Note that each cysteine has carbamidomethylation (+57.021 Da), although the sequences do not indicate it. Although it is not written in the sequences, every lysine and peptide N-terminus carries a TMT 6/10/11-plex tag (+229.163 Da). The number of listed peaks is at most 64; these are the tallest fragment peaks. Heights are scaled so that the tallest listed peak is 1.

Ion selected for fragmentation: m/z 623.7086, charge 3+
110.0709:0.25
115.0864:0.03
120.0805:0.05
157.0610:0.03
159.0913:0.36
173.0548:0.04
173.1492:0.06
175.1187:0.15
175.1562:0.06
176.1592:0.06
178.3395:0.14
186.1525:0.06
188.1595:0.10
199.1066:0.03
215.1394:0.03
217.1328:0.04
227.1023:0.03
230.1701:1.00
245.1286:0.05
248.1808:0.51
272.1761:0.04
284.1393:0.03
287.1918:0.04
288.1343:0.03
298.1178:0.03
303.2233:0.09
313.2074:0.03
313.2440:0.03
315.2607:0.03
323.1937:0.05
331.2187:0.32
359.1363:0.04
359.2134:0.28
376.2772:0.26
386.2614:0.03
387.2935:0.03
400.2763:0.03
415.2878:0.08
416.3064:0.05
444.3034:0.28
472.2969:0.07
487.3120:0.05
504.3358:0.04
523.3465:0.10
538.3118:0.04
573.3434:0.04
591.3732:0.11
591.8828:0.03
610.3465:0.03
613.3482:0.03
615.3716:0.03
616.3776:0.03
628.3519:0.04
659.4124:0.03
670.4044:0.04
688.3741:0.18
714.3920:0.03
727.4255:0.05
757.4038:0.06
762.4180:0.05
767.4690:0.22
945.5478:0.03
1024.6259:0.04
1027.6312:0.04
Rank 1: EITN(deam)GKPFFK (near certain, 99%)
PTMs: deamidation on N4
Intensity explained: 47%
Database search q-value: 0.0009
Protein match: Fibrillin-1 (FBN1, P35555)
Residues: 1018-1027
Protein's organism: Homo sapiens
Order not shown by the fragments: G5-K6
Matched peaks:
110.0709:0.25 [none]
115.0864:0.03 [none]
120.0805:0.05 [immonium F]
157.0610:0.03 [none]
159.0913:0.36 [none]
173.0548:0.04 [none]
173.1492:0.06 [none]
175.1187:0.15 [none]
175.1562:0.06 [none]
176.1592:0.06 [none]
178.3395:0.14 [none]
186.1525:0.06 [none]
188.1595:0.10 [none]
199.1066:0.03 [none]
215.1394:0.03 [none]
217.1328:0.04 [none]
227.1023:0.03 [none]
230.1701:1.00 [intact tag]
245.1286:0.05 [none]
248.1808:0.51 [none]
272.1761:0.04 [none]
284.1393:0.03 [none]
287.1918:0.04 [none]
288.1343:0.03 [none]
298.1178:0.03 [none]
303.2233:0.09 [none]
313.2074:0.03 [none]
313.2440:0.03 [none]
315.2607:0.03 [none]
323.1937:0.05 [none]
331.2187:0.32 [a1]
359.1363:0.04 [none]
359.2134:0.28 [b1]
376.2772:0.26 [y1]
386.2614:0.03 [none]
387.2935:0.03 [none]
400.2763:0.03 [none]
415.2878:0.08 [none]
416.3064:0.05 [none]
444.3034:0.28 [a2]
472.2969:0.07 [b2]
487.3120:0.05 [none]
504.3358:0.04 [none]
523.3465:0.10 [y2]
538.3118:0.04 [none]
573.3434:0.04 [b3]
591.3732:0.11 [y6(2+)]
591.8828:0.03 [none]
610.3465:0.03 [none]
613.3482:0.03 [none]
615.3716:0.03 [none]
616.3776:0.03 [none]
628.3519:0.04 [none]
659.4124:0.03 [internal GKPF]
670.4044:0.04 [y3]
688.3741:0.18 [b4]
714.3920:0.03 [none]
727.4255:0.05 [none]
757.4038:0.06 [none]
762.4180:0.05 [none]
767.4690:0.22 [y4]
945.5478:0.03 [none]
1024.6259:0.04 [none]
1027.6312:0.04 [none]

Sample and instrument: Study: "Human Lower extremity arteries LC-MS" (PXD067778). Material from Homo sapiens was analysed. Experimental condition: material: lower extremity artery. Proteolysis was carried out with trypsin. Data were collected with HCD fragmentation on TripleTOF 5600.